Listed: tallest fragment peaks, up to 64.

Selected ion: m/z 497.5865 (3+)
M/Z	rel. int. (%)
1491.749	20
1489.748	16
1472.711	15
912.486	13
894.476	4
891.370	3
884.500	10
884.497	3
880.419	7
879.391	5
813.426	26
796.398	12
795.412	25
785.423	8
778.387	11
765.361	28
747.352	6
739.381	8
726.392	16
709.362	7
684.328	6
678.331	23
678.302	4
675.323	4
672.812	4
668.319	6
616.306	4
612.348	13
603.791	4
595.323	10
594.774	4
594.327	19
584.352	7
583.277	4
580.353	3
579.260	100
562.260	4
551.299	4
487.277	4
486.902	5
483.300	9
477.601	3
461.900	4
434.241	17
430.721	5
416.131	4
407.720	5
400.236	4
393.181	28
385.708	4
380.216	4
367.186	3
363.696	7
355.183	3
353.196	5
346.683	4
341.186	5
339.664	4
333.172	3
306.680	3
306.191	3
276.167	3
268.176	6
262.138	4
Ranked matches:
#1 KRPETNSVWMDK [99%]
Modified residues: none; Backbone bonds with an ion: 7 of 11; Observed mass: 1489.738 Da; Order not fixed by the main ion series: K1-T5
Annotation:
ion	m/z
y2	262.138
b2-NH3	268.176
b5 2+	306.680
y5 2+	339.664
b6-NH3 2+	355.183
b6 2+	363.696
y3	393.181
y4	579.260
a5	584.352
b5-H2O	594.327
y10-H2O 2+	594.774
b5-NH3	595.323
b5	612.348
b11 2+	672.812
y5	678.331
b6-NH3	709.362
b6	726.392
y6-H2O	747.352
y6	765.361
a7	785.423
b7-H2O	795.412
b7-NH3	796.398
b7	813.426
y7	879.391
a8	884.497
b8-H2O	894.476
b8	912.486

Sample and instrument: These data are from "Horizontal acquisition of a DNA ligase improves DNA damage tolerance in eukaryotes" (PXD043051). The biological source of the sample is Adineta vaga. Conditions of this sample: material: whole animal soluble protein extract. The sample was digested using trypsin. The mass spectrometer was timsTOF Pro.